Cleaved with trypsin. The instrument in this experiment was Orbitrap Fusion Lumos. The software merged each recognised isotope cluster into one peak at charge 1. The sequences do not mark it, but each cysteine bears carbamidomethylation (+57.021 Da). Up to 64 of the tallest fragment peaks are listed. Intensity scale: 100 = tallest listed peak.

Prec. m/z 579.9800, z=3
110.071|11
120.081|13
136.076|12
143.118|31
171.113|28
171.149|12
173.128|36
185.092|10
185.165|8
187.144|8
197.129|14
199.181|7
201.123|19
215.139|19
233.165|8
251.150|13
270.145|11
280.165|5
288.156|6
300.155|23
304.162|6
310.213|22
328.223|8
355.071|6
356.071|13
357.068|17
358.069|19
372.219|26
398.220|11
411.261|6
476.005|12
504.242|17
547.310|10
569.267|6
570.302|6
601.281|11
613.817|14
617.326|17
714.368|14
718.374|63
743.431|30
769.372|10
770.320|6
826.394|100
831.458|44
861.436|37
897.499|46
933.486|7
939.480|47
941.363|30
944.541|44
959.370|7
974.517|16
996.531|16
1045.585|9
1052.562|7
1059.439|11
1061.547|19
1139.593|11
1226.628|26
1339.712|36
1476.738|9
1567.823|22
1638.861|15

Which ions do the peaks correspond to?
769.372 = y7; 826.394 = y8; 939.480 = y9; 1052.562 = y10; 1139.593 = y11; 570.302 = y11++; 1226.628 = y12; 613.817 = y12++; 1339.712 = y13; 1567.823 = y15; 1638.861 = y16; 171.113 = b2; 300.155 = b3; 143.118 = a2; 270.145 = internal LSS-H2O; 288.156 = internal LSS; 110.071 = immonium H; 120.081 = immonium F

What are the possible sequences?
#1 VAEVLSSLLGGEGHFSK(+8.01) (prob. 99%)

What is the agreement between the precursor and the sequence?
The theoretical m/z is 579.9802, which gives an error of -0.4 ppm.

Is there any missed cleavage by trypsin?
No site was missed.

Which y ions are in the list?
y7, y8, y9, y10, y11, y12, y13, y15 and y16.

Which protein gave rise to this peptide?
FAST kinase domain-containing protein 2, mitochondrial (FASTKD2, Q9NYY8), residues 578 to 594.